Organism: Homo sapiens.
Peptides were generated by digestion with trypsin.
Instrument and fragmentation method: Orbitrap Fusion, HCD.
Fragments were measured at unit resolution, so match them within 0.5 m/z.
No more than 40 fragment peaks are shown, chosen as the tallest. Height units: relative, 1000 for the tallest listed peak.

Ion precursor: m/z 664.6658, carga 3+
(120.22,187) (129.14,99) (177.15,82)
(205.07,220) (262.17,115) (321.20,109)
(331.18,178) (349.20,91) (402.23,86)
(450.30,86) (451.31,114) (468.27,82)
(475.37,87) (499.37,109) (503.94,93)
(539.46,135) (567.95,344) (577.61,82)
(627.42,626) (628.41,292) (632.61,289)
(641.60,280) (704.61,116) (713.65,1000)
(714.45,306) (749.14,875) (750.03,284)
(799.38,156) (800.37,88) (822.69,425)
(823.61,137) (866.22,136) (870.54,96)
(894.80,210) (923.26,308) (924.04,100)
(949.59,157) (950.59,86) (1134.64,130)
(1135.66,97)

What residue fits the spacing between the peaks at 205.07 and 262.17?
The match is glycine (G): gap 57.10, residue mass 57.02.

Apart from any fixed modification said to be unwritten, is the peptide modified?
Negative.

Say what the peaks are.
y1-H2O = 129.14 | a2 = 177.15 | b2 = 205.07 | b3 = 262.17 | a4 = 321.20 | b4-H2O = 331.18 | b4 = 349.20 | a5 = 468.27 | y10++ = 475.37 | y12++ = 539.46 | y13++ = 567.95 | y19+++ = 577.61 | y6 = 627.42 | y6 isotope = 628.41 | y14++ = 641.60 | y16-H2O++ = 704.61 | y16++ = 713.65 | y17++ = 749.14 | y18++ = 822.69 | y19++ = 866.22 | y20++ = 894.80 | y21++ = 923.26 | y10 = 949.59 | y10 isotope = 950.59 | y13 = 1134.64 | y13 isotope = 1135.66

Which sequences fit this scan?
FGGSFAGSFGGAGGHAPGVARK
Reliability: secure

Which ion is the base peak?
The signal at m/z 713.65 corresponds to y16++, namely the last 16 residues (GSFGGAGGHAPGVARK), charge 2+.

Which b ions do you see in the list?
b2, b3 and b4.